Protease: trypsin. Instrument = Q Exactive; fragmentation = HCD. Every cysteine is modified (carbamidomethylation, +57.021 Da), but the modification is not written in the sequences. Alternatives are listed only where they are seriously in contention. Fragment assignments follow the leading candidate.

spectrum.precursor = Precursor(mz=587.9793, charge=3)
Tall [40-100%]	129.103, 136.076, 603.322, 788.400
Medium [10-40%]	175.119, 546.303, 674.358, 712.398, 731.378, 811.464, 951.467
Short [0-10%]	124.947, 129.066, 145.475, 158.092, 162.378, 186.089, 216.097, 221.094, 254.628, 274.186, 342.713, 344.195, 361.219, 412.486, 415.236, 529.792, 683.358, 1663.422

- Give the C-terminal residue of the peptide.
  R, arginine.

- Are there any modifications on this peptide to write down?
  No, none.

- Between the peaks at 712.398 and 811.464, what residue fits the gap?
  Between the peaks lies a gap of 99.066, matching valine (V), for which the residue mass is 99.068.

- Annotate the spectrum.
  y(9) = 788.400, y(6) = 603.322, Imm-Y = 136.076, y(10) = 951.467, y(8) = 731.378, b(8) = 811.464, y(1) = 175.119, y(7) = 674.358, y(5) = 546.303, b(7) = 712.398, y(3) = 361.219, y(2) = 274.186, int(SQ) = 216.097, y(3)-NH3 = 344.195, int(GA) = 129.066, int(YG) = 221.094, y(1)-NH3 = 158.092

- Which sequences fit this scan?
  1. IKSQAPSVYGGAGGQSVR	98%

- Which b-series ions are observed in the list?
  b7 and b8.